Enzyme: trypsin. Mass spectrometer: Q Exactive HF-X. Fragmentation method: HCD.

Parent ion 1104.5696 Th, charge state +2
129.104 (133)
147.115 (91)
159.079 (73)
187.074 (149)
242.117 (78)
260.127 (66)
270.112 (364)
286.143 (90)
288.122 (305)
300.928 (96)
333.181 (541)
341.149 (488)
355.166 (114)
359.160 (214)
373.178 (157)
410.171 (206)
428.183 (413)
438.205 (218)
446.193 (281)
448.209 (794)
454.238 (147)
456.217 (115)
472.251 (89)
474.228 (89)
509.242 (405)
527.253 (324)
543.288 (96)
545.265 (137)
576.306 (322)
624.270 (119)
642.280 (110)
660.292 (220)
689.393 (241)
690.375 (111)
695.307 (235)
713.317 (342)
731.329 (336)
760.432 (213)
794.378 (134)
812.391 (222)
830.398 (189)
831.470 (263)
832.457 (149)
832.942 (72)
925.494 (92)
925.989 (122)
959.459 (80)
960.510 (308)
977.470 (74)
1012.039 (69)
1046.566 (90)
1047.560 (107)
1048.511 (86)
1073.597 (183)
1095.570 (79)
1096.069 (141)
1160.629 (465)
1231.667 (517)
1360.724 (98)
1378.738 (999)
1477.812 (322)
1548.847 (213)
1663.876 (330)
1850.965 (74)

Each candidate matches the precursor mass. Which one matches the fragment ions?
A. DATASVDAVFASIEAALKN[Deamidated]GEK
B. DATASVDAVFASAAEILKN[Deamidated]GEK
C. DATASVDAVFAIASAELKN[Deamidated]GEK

The answer is A.

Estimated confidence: 0.99
Explained peaks: 147.115 = y1 | 333.181 = y3 | 448.209 = y4 | 576.306 = y5 | 689.393 = y6 | 760.432 = y7 | 831.470 = y8 | 960.510 = y9 | 1073.597 = y10 | 1160.629 = y11 | 1231.667 = y12 | 1378.738 = y13 | 1477.812 = y14 | 1548.847 = y15 | 1663.876 = y16 | 925.494 = y18^2 | 187.074 = b2 | 288.122 = b3 | 359.160 = b4 | 446.193 = b5 | 545.265 = b6 | 660.292 = b7 | 731.329 = b8 | 830.398 = b9 | 977.470 = b10 | 1048.511 = b11 | 129.104 = y1-H2O | 1360.724 = y13-H2O | 270.112 = b3-H2O | 341.149 = b4-H2O | 428.183 = b5-H2O | 527.253 = b6-H2O | 642.280 = b7-H2O | 713.317 = b8-H2O | 812.391 = b9-H2O | 959.459 = b10-H2O | 159.079 = a2 | 260.127 = a3 | 1095.570 = prec-H2O^2 | 286.143 = internal VDA | 373.178 = internal ASVD | 925.989 = y18^2 M+1 | 1096.069 = prec-H2O^2 M+1